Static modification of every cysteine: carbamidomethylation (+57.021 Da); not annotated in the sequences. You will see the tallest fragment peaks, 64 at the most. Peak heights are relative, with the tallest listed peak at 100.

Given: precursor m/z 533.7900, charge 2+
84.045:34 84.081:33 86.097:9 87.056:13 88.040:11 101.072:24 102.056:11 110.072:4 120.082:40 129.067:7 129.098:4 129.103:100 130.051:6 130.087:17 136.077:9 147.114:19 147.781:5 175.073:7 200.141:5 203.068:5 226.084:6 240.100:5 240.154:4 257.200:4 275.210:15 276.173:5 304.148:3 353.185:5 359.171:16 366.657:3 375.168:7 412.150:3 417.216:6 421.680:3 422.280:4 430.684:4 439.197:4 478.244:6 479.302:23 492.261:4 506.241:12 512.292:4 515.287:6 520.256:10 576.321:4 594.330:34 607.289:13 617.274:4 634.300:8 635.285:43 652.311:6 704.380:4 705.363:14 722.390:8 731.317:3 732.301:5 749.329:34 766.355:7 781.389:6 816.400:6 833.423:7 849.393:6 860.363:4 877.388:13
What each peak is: -
Candidates, best first: unknown
Observed mass: 1065.565 Da

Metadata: Derived from Borreliella burgdorferi. Experimental condition: run type: fraction series; strain: B31-5A4; extract: total proteome, high pH reversed-phase fractionation; fraction: fraction 9.